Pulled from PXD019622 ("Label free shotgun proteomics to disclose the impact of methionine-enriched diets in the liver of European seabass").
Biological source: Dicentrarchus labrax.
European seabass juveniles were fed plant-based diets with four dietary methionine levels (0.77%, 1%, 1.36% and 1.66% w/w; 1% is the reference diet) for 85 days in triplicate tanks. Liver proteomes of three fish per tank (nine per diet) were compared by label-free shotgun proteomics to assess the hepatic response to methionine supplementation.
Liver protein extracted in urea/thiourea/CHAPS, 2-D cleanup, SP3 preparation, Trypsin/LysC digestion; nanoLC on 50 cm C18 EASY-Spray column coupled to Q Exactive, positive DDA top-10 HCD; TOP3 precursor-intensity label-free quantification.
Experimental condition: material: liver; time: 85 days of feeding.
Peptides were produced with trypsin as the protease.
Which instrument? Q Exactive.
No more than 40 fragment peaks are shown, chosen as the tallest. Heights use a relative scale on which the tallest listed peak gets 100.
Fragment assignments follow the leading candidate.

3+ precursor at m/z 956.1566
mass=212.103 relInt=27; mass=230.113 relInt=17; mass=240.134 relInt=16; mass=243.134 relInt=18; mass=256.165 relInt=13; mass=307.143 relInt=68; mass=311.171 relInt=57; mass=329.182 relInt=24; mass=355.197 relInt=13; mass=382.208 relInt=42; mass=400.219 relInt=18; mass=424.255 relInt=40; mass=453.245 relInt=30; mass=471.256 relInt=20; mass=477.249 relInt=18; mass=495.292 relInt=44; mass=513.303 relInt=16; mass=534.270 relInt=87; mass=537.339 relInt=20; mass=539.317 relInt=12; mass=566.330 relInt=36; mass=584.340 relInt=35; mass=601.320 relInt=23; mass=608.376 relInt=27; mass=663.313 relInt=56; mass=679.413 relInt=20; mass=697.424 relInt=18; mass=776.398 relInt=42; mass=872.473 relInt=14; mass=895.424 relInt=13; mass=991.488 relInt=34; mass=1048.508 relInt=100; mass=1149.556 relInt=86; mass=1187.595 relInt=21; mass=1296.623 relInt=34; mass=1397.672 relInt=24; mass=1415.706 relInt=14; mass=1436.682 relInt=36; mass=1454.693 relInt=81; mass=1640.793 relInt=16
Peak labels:
mz,ion
307.143,y(2)
477.249,y(4)
534.270,y(5)
663.313,y(6)
776.398,y(7)
991.488,y(9)
1048.508,y(10)
1149.556,y(11)
1296.623,y(12)
1397.672,y(13)
1454.693,y(14)
1640.793,y(16)
230.113,b(3)
329.182,b(4)
400.219,b(5)
471.256,b(6)
584.340,b(7)
697.424,b(8)
1436.682,y(14)-H2O
212.103,b(3)-H2O
311.171,b(4)-H2O
382.208,b(5)-H2O
453.245,b(6)-H2O
566.330,b(7)-H2O
679.413,b(8)-H2O
243.134,int EL
256.165,int AAL
Best candidate: AASVAALLGTELESVGTFTGSQLEGGIC[Carbamidomethyl]K - almost certain
Molecular formula: C123H204N32O44S | Error: +1.7 ppm | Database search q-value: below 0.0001 | Neutral mass: 2865.448 Da | Order not fixed by the main ion series: A1-S3, G9-E13, S14-V15, S21-Q22, G26-I27, C28-K29
Likely interfering peptide: GLTLIEVWEGLTPEDIK [z=2] - y(5) 601.320, y(8) 872.473, y(10) 1187.595, y(12) 1415.706